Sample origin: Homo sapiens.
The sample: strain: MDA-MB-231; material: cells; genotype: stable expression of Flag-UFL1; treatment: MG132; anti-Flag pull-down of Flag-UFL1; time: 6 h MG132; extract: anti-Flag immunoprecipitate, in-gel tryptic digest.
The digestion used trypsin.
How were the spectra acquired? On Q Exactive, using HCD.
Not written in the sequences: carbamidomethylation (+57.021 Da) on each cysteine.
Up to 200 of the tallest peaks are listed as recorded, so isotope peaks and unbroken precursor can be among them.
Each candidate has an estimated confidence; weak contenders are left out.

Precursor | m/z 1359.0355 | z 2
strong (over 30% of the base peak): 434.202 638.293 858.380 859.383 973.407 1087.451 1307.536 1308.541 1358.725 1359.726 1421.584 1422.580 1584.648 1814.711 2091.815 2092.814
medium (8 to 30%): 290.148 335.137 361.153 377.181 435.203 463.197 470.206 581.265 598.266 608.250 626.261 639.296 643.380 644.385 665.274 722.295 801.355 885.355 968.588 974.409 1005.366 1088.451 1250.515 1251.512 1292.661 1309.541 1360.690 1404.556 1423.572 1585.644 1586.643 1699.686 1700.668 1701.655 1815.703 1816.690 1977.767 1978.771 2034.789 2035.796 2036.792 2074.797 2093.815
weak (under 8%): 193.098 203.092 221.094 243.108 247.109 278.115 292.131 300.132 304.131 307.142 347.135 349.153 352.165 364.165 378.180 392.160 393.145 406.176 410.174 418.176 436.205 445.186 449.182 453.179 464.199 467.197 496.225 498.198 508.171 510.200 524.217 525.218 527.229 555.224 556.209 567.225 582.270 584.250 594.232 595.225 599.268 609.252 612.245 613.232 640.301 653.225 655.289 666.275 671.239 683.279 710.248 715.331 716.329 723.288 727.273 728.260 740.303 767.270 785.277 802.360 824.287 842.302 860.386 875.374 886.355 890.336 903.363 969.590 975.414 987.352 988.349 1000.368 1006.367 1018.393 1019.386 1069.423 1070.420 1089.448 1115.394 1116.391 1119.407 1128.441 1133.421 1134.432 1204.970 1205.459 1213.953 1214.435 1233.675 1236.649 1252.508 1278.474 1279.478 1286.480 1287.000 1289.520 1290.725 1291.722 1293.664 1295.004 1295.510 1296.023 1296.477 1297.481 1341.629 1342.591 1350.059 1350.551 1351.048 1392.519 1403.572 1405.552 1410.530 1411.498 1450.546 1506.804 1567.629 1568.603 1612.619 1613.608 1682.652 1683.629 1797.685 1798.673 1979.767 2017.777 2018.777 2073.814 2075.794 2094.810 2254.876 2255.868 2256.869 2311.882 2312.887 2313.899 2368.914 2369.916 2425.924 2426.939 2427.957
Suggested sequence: GAYGGGYGGYDDYNGYNDGYGFGSDR, secure
PTMs: none; Precursor mass error: +7.0 ppm; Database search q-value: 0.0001; Source protein: Heterogeneous nuclear ribonucleoprotein H (HNRNPH1, P31943); Species: Homo sapiens; Neutral mass: 2716.056 Da; Residues whose order the peaks leave open: G1-A2, D25-R26
Peak labels: 290.148 (y2); 377.181 (y3); 434.202 (y4); 581.265 (y5); 638.293 (y6); 801.355 (y7); 858.380 (y8); 973.407 (y9); 1087.451 (y10); 1250.515 (y11); 1307.536 (y12); 1421.584 (y13); 1584.648 (y14); 1699.686 (y15); 1814.711 (y16); 1977.767 (y17); 2034.789 (y18); 2091.815 (y19); 2254.876 (y20); 2311.882 (y21); 2368.914 (y22); 2425.924 (y23); 1295.004 (y24(2+)); 292.131 (b3); 349.153 (b4); 406.176 (b5); 463.197 (b6); 626.261 (b7); 683.279 (b8); 740.303 (b9); 903.363 (b10); 1018.393 (b11); 1133.421 (b12); 1296.477 (b13); 1410.530 (b14); 1070.420 (y10-NH3); 1289.520 (y12-H2O); 1403.572 (y13-H2O); 1404.556 (y13-NH3); 1567.629 (y14-NH3); 1682.652 (y15-NH3); 1797.685 (y16-NH3); 2017.777 (y18-NH3); 2073.814 (y19-H2O); 2074.797 (y19-NH3); 1204.970 (y23-NH3(2+)); 1286.480 (y24-NH3(2+)); 445.186 (b6-H2O); 608.250 (b7-H2O); 665.274 (b8-H2O); 722.295 (b9-H2O); 885.355 (b10-H2O); 1278.474 (b13-H2O); 1392.519 (b14-H2O); 1612.619 (b16-H2O); 378.180 (a5); 435.203 (a6); 598.266 (a7); 655.289 (a8); 875.374 (a10); 193.098 (int(YG-CO)); 221.094 (int(YG)); 278.115 (int(YN)); 335.137 (int(YNG)); 393.145 (int(DYN)); 449.182 (int(NGYN)); 498.198 (int(YNGY)); 508.171 (int(DDYN)); 436.205 (a6 iso1); 464.199 (b6 iso1); 582.270 (y5 iso1); 599.268 (a7 iso1); 609.252 (b7-H2O iso1); 639.296 (y6 iso1); 640.301 (y6 iso2); 666.275 (b8-H2O iso1); 802.360 (y7 iso1); 859.383 (y8 iso1); 860.386 (y8 iso2); 886.355 (b10-H2O iso1); 974.409 (y9 iso1); 975.414 (y9 iso2); 1088.451 (y10 iso1); 1089.448 (y10 iso2); 1134.432 (b12 iso1); 1251.512 (y11 iso1); 1252.508 (y11 iso2); 1279.478 (b13-H2O iso1); 1295.510 (y24(2+) iso1); 1296.023 (y24(2+) iso2); 1297.481 (b13 iso1); 1308.541 (y12 iso1); 1309.541 (y12 iso2); 1405.552 (y13-NH3 iso1); 1422.580 (y13 iso1); 1423.572 (y13 iso2); 1585.644 (y14 iso1); 1586.643 (y14 iso2); 1815.703 (y16 iso1); 1978.771 (y17 iso1); 1979.767 (y17 iso2); 2018.777 (y18-NH3 iso1); 2035.796 (y18 iso1); 2036.792 (y18 iso2); 2075.794 (y19-NH3 iso1); 2092.814 (y19 iso1); 2093.815 (y19 iso2); 2094.810 (y19 iso3); 2255.868 (y20 iso1); 2256.869 (y20 iso2); 2312.887 (y21 iso1); 2313.899 (y21 iso2); 2369.916 (y22 iso1); 2426.939 (y23 iso1); 2427.957 (y23 iso2)